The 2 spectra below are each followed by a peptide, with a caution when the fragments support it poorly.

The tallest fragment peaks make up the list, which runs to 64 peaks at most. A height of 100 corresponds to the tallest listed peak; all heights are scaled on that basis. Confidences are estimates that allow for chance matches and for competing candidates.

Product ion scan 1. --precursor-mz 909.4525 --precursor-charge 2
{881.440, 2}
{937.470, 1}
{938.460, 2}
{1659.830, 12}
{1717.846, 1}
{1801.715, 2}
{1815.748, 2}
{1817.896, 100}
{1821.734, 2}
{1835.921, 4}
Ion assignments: {"parent": 1817.896, "y_19": 1659.830, "b_10": 881.440, "b_11": 938.460, "y_11": 937.470}
Candidates, best first:
1) TGPP(ox)GPSGITGPP(ox)GPP(ox)GAAGK, probability 0.25

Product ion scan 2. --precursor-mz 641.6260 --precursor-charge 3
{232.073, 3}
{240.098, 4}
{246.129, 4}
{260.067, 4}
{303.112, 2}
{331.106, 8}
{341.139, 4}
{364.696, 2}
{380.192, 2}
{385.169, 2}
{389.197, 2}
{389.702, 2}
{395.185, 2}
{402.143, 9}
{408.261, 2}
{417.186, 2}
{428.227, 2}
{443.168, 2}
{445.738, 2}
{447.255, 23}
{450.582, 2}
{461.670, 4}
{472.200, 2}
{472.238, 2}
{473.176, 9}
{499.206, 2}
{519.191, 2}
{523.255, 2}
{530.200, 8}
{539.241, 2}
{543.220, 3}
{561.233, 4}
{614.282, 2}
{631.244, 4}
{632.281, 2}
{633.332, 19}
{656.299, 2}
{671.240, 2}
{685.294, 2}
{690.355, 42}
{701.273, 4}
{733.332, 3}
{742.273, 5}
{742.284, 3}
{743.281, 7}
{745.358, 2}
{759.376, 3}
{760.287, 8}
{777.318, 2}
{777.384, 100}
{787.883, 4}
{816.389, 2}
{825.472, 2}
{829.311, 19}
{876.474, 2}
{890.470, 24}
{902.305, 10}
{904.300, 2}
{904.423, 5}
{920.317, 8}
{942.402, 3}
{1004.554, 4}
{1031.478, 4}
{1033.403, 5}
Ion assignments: {"y_7": 777.384, "y_6": 690.355, "y_8": 890.470, "b_8-18": 902.305, "b_8": 920.317, "b_7": 760.287, "b_9": 1033.403, "b_7-18": 742.273, "y_7-18": 759.376, "y_8^2+": 445.738, "y_7-18^2+": 380.192, "y_7^2+": 389.197}
Candidates, best first:
1) MAS(-h2o)C(cam)DRGC(cam)LLSP(ox)GEIMK, probability 0.25
2) MAS(-h2o)C(cam)DRGC(cam)LLSPGEIM(ox)K, probability 0.10
3) MASC(cam)D(-h2o)RGC(cam)LLSPGEIM(ox)K, probability 0.05
Same sequence; the site is what is uncertain.

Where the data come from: Taxonomy: Rattus norvegicus. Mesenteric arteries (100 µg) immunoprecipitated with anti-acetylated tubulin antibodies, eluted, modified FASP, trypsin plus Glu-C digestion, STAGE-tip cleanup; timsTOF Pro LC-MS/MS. enzyme=trypsin. Data acquired on timsTOF Pro. Processing: isotope clusters collapsed and converted to charge 1; other peaks left as measured.